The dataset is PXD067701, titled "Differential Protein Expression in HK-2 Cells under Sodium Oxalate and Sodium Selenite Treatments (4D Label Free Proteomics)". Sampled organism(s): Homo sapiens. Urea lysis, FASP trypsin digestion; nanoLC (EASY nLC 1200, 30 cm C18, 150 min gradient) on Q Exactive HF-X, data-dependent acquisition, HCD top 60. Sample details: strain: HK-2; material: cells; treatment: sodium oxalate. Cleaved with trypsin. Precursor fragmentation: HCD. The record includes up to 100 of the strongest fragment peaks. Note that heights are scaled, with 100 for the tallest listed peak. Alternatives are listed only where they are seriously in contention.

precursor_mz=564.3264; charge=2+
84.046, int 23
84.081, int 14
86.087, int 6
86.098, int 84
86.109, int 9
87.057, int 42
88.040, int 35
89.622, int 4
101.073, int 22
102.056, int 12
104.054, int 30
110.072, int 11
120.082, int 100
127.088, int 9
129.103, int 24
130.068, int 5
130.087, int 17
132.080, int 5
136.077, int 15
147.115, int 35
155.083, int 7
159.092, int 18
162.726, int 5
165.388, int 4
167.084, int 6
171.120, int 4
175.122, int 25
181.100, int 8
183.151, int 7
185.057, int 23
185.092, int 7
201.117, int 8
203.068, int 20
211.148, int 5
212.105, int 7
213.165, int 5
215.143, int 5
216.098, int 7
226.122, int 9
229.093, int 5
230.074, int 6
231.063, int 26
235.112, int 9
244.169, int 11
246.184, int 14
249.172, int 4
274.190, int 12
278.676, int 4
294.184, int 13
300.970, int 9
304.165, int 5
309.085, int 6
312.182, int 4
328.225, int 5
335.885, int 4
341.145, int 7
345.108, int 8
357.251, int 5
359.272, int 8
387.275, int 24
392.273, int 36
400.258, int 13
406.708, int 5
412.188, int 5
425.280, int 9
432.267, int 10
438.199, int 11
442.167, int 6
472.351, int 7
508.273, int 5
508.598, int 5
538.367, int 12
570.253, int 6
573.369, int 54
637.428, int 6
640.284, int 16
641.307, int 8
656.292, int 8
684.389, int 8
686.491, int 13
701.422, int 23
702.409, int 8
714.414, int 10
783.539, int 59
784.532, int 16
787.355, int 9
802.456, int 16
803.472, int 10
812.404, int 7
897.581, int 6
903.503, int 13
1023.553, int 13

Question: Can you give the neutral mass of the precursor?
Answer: Taking the proton mass 1.00728 off the m/z and then multiplying by 2 gives 1126.638 Da.

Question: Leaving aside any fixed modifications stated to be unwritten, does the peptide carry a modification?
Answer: Modifications to report: none.

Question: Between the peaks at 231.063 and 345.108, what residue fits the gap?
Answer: The gap comes to 114.045. The residue that fits is asparagine (N), residue mass 114.043.

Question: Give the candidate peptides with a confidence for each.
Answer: DDNPLTLIVK
Reliability: 0.99
Close rivals: none close

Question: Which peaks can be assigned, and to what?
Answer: 84.08 is imm. K-NH3, 86.10 is imm. L/I, 87.06 is imm. N, 88.04 is a1, 129.10 is y1-H2O, 130.09 is y1-NH3, 147.12 is y1, 203.07 is a2, 231.06 is b2, 246.18 is y2, 328.23 is internal LTL, 345.11 is b3, 359.27 is y3, 392.27 is y7^2, 425.28 is internal PLTL, 442.17 is b4, 472.35 is y4, 538.37 is internal PLTLI, 656.29 is b6, 686.49 is y6, 783.54 is y7, 897.58 is y8

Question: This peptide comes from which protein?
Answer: Integrin alpha-V (ITGAV, P06756), residues 651 to 660.

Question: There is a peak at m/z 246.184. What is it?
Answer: The peak at m/z 246.184 comes from y2, that is, the last 2 residues (VK), charge 1+.